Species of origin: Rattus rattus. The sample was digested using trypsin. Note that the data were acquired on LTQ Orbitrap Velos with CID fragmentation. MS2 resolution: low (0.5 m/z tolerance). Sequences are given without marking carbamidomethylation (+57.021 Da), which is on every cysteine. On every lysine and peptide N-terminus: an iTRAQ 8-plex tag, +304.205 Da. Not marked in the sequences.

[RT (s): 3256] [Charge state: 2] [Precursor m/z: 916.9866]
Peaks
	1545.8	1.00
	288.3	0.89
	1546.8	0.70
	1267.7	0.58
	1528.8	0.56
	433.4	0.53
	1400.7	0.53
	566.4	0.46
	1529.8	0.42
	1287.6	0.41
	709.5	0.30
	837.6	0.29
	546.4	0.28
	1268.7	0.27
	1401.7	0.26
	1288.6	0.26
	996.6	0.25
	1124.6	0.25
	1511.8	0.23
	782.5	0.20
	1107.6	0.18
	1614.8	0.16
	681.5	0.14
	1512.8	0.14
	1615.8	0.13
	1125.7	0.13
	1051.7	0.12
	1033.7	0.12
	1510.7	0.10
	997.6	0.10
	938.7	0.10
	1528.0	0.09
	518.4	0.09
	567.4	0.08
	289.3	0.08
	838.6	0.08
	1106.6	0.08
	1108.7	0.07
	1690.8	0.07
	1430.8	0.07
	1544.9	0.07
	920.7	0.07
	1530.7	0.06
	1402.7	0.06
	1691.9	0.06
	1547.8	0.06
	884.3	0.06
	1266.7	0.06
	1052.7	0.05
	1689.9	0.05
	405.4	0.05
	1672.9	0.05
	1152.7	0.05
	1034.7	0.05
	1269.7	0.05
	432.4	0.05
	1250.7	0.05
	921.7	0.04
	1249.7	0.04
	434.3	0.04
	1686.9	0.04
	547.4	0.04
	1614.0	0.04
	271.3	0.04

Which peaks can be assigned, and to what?
288.3 (y2 +IR) | 566.4 (y4 +YD) | 782.5 (y6 +TD) | 996.6 (y8 +TL) | 1124.6 (y9 +Q) | 1287.6 (y10 +Y) | 1400.7 (y11 +L) | 433.4 (b1 +Q) | 546.4 (b2 +L) | 709.5 (b3 +Y) | 837.6 (b4 +Q) | 938.7 (b5 +T) | 1051.7 (b6 +L) | 1152.7 (b7 +T) | 1267.7 (b8 +D) | 1430.8 (b9 +Y) | 1545.8 (b10 +D) | 271.3 (y2-NH3) | 1106.6 (y9-H2O) | 1107.6 (y9-NH3) | 920.7 (b5-H2O) | 1033.7 (b6-H2O) | 1249.7 (b8-H2O) | 1250.7 (b8-NH3) | 1528.8 (b10-NH3) | 405.4 (a1) | 518.4 (a2) | 681.5 (a3 or y5) | 434.3 (b1 13C) | 547.4 (b2 13C) | 567.4 (y4 13C) | 838.6 (b4 13C) | 921.7 (b5-H2O 13C) | 997.6 (y8 13C) | 1052.7 (b6 13C) | 1108.7 (y9-NH3 13C) | 1125.7 (y9 13C) | 1268.7 (b8 13C) | 1288.6 (y10 13C) | 1401.7 (y11 13C) | 1529.8 (b10-NH3 13C) | 1546.8 (b10 13C)

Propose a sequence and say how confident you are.
QLYQTLTDYDIR [near certain]

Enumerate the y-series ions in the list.
y2, y4, y6, y8, y9, y10 and y11.

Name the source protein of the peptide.
Casein kinase II subunit alpha (Csnk2a1, P19139, Rattus norvegicus), residues 123 to 134; number of other genes with the same peptide: 1.

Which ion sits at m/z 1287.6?
m/z 1287.6 is due to y10, that is, the last 10 residues (YQTLTDYDIR), charge 1+.